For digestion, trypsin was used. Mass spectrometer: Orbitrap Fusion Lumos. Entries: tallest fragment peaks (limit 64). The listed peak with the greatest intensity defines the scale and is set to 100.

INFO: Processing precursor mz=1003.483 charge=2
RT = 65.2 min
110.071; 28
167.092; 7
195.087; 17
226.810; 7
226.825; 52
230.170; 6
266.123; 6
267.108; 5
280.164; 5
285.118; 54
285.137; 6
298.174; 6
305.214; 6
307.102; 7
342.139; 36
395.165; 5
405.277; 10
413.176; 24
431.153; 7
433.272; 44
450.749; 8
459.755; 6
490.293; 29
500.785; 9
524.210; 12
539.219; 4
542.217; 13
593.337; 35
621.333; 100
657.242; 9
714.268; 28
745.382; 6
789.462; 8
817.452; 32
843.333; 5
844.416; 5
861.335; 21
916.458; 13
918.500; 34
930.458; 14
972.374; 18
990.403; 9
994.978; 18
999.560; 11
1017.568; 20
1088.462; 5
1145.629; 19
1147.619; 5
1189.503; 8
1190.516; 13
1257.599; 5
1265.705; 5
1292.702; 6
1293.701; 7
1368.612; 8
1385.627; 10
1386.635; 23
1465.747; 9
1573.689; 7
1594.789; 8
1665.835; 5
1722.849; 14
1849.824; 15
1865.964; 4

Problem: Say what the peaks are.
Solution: y2 +HE = 285.118, y3 +G = 342.139, y4 +A = 413.176, y5 +E = 542.217, y6 +D = 657.242, y7 +G = 714.268, y8 +F = 861.335, y10 +VQ = 1088.462, y11 +T = 1189.503, y13 +PV = 1385.627, y15 +GM = 1573.689, b1 +(tmtpro)-Q = 433.272, b2 +G = 490.293, b3 +M = 621.333, b5 +PV = 817.452, b6 +T = 918.500, b7 +V = 1017.568, b8 +Q = 1145.629, b9 +F = 1292.702, y2-H2O = 267.108, y4-H2O = 395.165, y5-H2O = 524.210, y9-NH3 = 972.374, y13-NH3 = 1368.612, b7-H2O = 999.560, a1 = 405.277, a3 = 593.337, a5 = 789.462, internal GH-CO = 167.092, internal GH = 195.087, internal AGH = 266.123, internal PVT-H2O = 280.164, internal PVT = 298.174, imm H = 110.071, whole tag = 305.214, b9 iso1 = 1293.701

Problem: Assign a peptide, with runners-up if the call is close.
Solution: (tmtpro)-QGMPVTVQFGDEAGHE
Confidence: near certain, 99%